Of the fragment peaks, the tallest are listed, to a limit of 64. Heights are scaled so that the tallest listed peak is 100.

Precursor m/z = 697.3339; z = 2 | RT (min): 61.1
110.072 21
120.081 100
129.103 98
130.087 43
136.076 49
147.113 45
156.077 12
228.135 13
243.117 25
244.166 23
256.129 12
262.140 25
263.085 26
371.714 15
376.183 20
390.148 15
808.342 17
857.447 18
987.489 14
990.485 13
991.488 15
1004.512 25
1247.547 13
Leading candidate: C(+39.99)FVFDRPINDK
Certainty: 70%
Lower-ranked matches: other (confidence 30%)
Annotation: 120.081 (imm F); 129.103 (y1-H2O+); 147.113 (y1+); 130.087 (y1-NH3+); 263.085 (a2+); 1004.512 (y8+); 262.140 (y2+); 376.183 (y3+); 857.447 (y7+); 808.342 (b6+); 390.148 (b3+); 371.714 (y6++); 987.489 (y8-NH3+); 1247.547 (b10+); 228.135 (internal-IN)

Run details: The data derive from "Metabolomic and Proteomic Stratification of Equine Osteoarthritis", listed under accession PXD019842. Origin (species): Equus caballus. Sample details: material: synovial fluid; extract: ProteoMiner depleted. For digestion, trypsin was used. Spectra were acquired on Q Exactive.